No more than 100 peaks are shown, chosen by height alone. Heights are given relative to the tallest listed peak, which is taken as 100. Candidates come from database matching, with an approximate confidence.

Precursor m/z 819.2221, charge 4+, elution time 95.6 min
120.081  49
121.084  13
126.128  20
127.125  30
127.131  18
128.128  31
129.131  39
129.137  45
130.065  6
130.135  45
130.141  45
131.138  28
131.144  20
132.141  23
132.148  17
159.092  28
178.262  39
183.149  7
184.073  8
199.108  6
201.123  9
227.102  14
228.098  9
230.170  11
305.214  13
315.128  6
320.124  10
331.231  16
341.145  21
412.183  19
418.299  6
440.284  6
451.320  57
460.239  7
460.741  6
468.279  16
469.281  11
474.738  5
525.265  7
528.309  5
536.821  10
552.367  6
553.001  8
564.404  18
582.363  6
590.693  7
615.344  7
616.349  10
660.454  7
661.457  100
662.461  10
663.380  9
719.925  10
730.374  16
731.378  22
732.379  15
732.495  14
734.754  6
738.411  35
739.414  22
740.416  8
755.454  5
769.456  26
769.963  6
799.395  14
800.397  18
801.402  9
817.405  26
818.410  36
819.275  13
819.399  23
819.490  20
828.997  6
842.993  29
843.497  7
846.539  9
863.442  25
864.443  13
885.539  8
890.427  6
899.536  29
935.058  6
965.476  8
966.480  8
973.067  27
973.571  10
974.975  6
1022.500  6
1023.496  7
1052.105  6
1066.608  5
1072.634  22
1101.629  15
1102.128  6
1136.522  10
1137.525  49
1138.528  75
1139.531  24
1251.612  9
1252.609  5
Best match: ESK(+304.21)K(+304.21)EDLVFIFWAPENAPLK(+304.21)
ID confidence: 0.99
Next best: none in contention
PTMs: a TMTpro tag on K3, a TMTpro tag on K4 and a TMTpro tag on K20 | Molecular formula: C136[13C]21H244N28[15N]6O40 | Bonds covered: 12 of 19 | Protein match: Cofilin-1 (Cfl1, P18760) | Species: Mus musculus
Assigned peaks: y1 451.320, y2 564.404, y3 661.457, y3(2+) 331.231, y4 732.495, y5 846.539, y7 1072.634, y7(2+) 536.821, b6(2+) 663.380, b7(2+) 719.925, b8(2+) 769.456, b9(2+) 842.993, b10(2+) 899.536, b11(2+) 973.067, b13(2+) 1101.629, b13(3+) 734.754, y7-17(2+) 528.309, int(ENA) 315.128, int(PEN) 341.145, int(APEN) 412.183, immonium F 120.081, immonium W 159.092, intact tag 305.214, reporter ion 126.128, reporter ion 127.125, reporter ion 127.131, reporter ion 128.128, reporter ion 129.131, reporter ion 129.137, reporter ion 130.135, reporter ion 130.141, reporter ion 131.138, reporter ion 131.144, reporter ion 132.141, reporter ion 132.148, immonium F iso1 121.084, y3 iso1 662.461, b8(2+) iso1 769.963, b9(2+) iso1 843.497, b11(2+) iso1 973.571, b13(2+) iso1 1102.128

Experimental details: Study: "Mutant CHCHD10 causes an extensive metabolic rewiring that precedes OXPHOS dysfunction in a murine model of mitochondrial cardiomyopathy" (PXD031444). The biological source of the sample is Mus musculus. Recorded for this sample: material: heart. Proteins were digested with trypsin. The spectra come from Orbitrap Fusion Lumos, and fragmentation was by HCD.